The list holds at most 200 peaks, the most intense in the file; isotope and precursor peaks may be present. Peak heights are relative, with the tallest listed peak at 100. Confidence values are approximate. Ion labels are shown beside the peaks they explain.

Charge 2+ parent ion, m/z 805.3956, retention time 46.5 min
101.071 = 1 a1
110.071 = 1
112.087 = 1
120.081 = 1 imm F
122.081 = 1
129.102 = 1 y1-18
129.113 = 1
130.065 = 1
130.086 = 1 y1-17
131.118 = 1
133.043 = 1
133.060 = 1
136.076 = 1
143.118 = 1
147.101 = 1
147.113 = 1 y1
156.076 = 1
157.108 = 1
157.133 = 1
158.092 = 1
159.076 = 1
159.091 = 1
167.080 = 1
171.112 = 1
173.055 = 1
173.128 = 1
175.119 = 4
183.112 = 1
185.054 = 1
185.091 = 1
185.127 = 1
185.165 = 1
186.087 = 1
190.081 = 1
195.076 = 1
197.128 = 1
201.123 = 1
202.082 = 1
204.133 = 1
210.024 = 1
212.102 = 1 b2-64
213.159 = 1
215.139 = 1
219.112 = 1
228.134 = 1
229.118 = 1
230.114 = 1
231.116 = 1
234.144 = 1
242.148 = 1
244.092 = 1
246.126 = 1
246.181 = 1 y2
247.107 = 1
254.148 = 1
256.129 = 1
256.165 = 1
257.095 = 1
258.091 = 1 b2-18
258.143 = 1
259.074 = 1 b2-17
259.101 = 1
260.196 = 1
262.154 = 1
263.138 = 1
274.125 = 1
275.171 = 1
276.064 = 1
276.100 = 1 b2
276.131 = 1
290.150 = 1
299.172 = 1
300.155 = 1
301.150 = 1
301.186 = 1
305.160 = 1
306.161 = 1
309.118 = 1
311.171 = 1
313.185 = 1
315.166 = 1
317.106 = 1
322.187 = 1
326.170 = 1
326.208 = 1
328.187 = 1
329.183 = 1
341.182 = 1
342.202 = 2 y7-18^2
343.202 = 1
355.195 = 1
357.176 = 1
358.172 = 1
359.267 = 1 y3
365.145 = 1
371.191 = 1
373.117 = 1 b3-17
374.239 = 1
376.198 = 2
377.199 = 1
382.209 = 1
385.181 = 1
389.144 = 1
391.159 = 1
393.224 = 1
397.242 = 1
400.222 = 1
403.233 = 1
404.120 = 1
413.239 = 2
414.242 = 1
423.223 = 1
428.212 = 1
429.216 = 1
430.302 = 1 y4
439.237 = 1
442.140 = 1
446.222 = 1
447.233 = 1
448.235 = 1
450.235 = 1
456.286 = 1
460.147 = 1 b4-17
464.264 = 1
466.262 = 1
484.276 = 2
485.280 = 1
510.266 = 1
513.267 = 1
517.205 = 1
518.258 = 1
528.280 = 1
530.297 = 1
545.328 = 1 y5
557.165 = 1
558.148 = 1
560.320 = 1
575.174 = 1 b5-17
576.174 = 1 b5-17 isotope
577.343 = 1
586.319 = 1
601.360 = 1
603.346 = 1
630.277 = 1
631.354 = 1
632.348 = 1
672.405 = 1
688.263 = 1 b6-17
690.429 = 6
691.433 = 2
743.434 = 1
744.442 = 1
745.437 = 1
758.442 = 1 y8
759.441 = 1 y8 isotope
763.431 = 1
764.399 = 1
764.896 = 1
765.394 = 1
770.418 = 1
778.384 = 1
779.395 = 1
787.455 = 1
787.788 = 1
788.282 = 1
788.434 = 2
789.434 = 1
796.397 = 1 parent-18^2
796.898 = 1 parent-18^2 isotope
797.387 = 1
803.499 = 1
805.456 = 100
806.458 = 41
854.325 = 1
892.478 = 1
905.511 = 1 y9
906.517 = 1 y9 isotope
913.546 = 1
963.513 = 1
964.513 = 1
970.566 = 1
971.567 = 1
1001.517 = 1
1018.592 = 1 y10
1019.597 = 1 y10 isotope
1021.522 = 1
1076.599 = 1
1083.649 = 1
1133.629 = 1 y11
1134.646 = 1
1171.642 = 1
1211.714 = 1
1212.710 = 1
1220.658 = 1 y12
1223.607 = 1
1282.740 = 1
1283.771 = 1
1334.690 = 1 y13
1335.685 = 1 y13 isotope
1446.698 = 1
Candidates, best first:
  QM[Oxidation]NSDLFGGVDAIVK [99%]
PTMs: oxidation on M2
Theoretical neutral mass: 1608.7818 Da
Precursor error: -3.2 ppm
Intensity explained: 7%
Bonds covered: 11 of 14
Observed mass: 1608.777 Da
Residues the ladder does not order: Q1-M2, G8-V10

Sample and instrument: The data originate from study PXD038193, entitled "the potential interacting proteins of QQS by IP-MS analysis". organism=Arabidopsis thaliana. Peptides were generated by digestion with trypsin. Instrument and fragmentation method: LTQ, HCD.